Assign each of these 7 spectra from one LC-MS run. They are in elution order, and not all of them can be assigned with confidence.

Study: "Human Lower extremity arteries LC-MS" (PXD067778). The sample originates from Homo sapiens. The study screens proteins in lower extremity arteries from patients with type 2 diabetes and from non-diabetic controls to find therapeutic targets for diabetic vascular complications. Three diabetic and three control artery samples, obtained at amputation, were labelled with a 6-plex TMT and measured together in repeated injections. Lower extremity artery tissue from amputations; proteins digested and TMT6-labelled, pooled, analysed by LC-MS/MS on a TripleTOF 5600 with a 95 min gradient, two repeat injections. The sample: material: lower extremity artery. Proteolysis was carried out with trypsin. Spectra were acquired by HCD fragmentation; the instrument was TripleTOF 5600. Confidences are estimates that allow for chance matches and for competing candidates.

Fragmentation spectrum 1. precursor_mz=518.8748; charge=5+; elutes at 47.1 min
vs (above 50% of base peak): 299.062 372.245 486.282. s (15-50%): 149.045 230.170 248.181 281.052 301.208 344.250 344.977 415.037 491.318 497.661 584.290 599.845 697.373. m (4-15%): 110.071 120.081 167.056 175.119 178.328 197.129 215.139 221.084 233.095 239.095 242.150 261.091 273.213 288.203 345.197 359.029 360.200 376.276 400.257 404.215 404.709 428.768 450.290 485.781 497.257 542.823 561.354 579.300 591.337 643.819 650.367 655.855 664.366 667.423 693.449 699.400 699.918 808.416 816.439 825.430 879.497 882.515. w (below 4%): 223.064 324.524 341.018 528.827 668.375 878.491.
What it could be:
#1 (+229.16)-K(+229.16)MEGDLNEM(+15.99)EIQLSHANR as its M+1 isotope: uncertain
#2 (+229.16)-K(+229.16)M(+15.99)EGDLNEMEIQLSHANR as its M+1 isotope: outside chance
The doubt is over which residue is modified.
Ion assignments, taking the likeliest candidate:
175.119 → y(1) +R
360.200 → y(3) +AN
497.257 → y(4) +H
584.290 → y(5) +S
697.373 → y(6) +L
825.430 → y(7) +Q
404.215 → y(7)-18^2
404.709 → y(7)-17^2
110.071 → immonium H
230.170 → cleaved tag

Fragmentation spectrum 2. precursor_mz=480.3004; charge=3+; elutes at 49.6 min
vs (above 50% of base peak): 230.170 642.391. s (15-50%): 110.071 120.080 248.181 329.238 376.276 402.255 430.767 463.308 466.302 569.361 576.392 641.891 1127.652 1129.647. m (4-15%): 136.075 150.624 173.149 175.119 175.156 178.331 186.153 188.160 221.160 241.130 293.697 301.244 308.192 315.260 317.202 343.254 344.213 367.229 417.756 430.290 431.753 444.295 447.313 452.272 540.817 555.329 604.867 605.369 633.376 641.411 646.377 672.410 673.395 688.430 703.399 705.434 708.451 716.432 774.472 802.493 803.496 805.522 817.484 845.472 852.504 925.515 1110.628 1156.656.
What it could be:
#1 (+229.16)-VTRFEISK(+229.16) as its M+1 isotope: secure
Backbone bonds with an ion: 7 of 7
Protein: Titin (TTN, Q8WZ42)
Residues: 24904-24911
Ion assignments:
376.276 → y(1) +K(+229.16)
463.308 → y(2) +S
576.392 → y(3) +I
705.434 → y(4) +E
852.504 → y(5) +F
555.329 → y(7)^2 +TR
329.238 → b(1) +(+229.16)-V
430.290 → b(2) +T
293.697 → b(3)^2 +R
367.229 → b(4)^2 +F
431.753 → b(5)^2 +E
344.213 → y(4)-18^2
569.361 → b(3)-17
716.432 → b(4)-17
845.472 → b(5)-17
301.244 → a(1)
120.080 → immonium F
230.170 → cleaved tag

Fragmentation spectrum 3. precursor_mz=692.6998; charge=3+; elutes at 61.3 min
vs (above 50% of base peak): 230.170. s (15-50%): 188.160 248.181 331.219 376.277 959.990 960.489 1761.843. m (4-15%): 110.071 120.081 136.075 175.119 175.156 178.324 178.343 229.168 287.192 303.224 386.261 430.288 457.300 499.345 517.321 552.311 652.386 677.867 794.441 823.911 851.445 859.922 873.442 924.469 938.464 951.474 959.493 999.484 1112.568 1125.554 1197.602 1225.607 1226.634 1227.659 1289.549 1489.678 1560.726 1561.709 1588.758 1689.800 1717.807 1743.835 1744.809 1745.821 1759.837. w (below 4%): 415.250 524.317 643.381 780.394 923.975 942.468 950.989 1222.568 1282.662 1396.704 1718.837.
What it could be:
#1 (+229.16)-TVSYNGILGPEC(+57.02)GTK(+229.16) and a sodium ion in place of a proton (+21.982 Da), position not fixed by the fragments: probable
Protein: Protein-glutamine gamma-glutamyltransferase 2 (TGM2, P21980)
Residues: 513-527
Ion assignments:
376.277 → y(1) +K(+229.16)
942.468 → y(6)
999.484 → y(7) +G
1112.568 → y(8) +L
1282.662 → y(10) +GI
1396.704 → y(11) +N
780.394 → y(12)^2 +Y
823.911 → y(13)^2 +S
873.442 → y(14)^2 +V
331.219 → b(1) +(+229.16)-T
430.288 → b(2) +V
517.321 → b(3) +S
851.445 → b(6) +YNG
303.224 → a(1)
136.075 → immonium Y
230.170 → cleaved tag

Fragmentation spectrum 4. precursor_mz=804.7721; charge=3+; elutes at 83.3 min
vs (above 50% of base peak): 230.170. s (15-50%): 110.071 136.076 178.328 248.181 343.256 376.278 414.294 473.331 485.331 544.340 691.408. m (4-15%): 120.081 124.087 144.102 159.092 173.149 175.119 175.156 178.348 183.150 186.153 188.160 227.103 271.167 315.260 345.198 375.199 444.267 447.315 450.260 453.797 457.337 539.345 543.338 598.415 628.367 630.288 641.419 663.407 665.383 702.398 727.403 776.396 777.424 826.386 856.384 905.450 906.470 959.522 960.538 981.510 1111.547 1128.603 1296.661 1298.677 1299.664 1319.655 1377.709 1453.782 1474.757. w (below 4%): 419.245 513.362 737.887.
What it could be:
#1 (+229.16)-LAALPENPPAIDWAYYK(+229.16), carrying a sodium ion in place of a proton (+21.982 Da) at an undetermined site: probable
Protein: ATP synthase peripheral stalk subunit d, mitochondrial (ATP5PD, O75947)
Residues: 42-58
Ion assignments:
376.278 → y(1) +K(+229.16)
539.345 → y(2) +Y
959.522 → y(5) +WAY
1377.709 → y(9)
1474.757 → y(10) +P
737.887 → y(10)^2
343.256 → b(1) +(+229.16)-L
414.294 → b(2) +A
485.331 → b(3) +A
598.415 → b(4) +L
1453.782 → b(12)
315.260 → a(1)
457.337 → a(3)
136.076 → immonium Y
159.092 → immonium W
230.170 → cleaved tag

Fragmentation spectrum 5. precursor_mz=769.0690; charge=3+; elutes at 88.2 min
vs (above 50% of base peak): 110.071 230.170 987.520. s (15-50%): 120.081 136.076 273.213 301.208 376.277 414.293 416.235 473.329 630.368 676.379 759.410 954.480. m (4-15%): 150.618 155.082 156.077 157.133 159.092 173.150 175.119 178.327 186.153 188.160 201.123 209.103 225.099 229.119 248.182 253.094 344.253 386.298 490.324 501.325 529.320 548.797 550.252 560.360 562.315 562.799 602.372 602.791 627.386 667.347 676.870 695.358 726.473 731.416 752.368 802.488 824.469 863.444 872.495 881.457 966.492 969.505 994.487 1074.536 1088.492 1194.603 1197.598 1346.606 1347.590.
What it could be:
#1 (+229.16)-ADLFYDVEALDLESPK(+229.16) with a sodium ion in place of a proton (+21.982 Da) (unlocalised): probable
Protein: Histidine-rich glycoprotein (HRG, P04196)
Residues: 220-235
Ion assignments:
376.277 → y(1) +K(+229.16)
473.329 → y(2) +P
560.360 → y(3) +S
802.488 → y(5) +LE
562.315 → y(8)^2 +ALD(+21.98)
301.208 → b(1) +(+229.16)-A
416.235 → b(2) +D
529.320 → b(3) +L
954.480 → b(6) +FYD
994.487 → y(15)-17^2
273.213 → a(1)
501.325 → a(3)
120.081 → immonium F
136.076 → immonium Y
230.170 → cleaved tag

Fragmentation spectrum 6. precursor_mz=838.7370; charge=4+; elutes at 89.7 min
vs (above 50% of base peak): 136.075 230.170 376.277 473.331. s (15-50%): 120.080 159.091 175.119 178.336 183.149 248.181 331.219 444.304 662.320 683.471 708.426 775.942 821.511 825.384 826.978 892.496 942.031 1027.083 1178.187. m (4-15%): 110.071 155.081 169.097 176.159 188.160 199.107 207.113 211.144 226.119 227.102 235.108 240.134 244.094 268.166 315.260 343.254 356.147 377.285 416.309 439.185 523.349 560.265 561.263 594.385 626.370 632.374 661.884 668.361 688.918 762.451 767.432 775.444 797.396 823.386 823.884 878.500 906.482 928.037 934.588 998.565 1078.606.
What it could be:
#1 (+229.16)-TIPYSDK(+229.16)LFEMVLGPAAYNVPLPK(+229.16) as its M+1 isotope: secure
Backbone bonds with an ion: 14 of 23
Protein: MICOS complex subunit MIC60 (IMMT, Q16891)
Residues: 78-101
Ion assignments:
376.277 → y(1) +K(+229.16)
473.331 → y(2) +P
683.471 → y(4) +PL
331.219 → b(1) +(+229.16)-T
444.304 → b(2) +I
906.482 → b(6)
632.374 → b(7)^2 +K(+229.16)
688.918 → b(8)^2 +L
762.451 → b(9)^2 +F
826.978 → b(10)^2 +E
892.496 → b(11)^2 +M
942.031 → b(12)^2 +V
998.565 → b(13)^2 +L
1027.083 → b(14)^2 +G
523.349 → b(3)-18
416.309 → a(2)
155.081 → internal GP
169.097 → internal PA
183.149 → internal IP-28
207.113 → internal AY-28
211.144 → internal IP
226.119 → internal GPA
235.108 → internal AY
240.134 → internal PAA
268.166 → internal LGP
120.080 → immonium F
136.075 → immonium Y
230.170 → cleaved tag

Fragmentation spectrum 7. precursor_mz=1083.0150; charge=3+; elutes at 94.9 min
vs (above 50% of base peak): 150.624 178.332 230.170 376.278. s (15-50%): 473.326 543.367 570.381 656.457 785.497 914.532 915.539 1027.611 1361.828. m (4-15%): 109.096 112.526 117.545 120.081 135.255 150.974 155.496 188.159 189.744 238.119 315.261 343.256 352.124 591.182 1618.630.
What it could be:
#1 (+229.16)-LSLLEELSLAENQLLK(+229.16)LPVLPPK(+229.16) as its M+2 isotope: probable
Backbone bonds with an ion: 9 of 22
Protein: Mimecan (OGN, P20774)
Residues: 166-188
Ion assignments:
376.278 → y(1) +K(+229.16)
473.326 → y(2) +P
570.381 → y(3) +P
343.256 → b(1) +(+229.16)-L
543.367 → b(3) +SL
656.457 → b(4) +L
785.497 → b(5) +E
914.532 → b(6) +E
1027.611 → b(7) +L
315.261 → a(1)
230.170 → cleaved tag
915.539 → b(6) isotope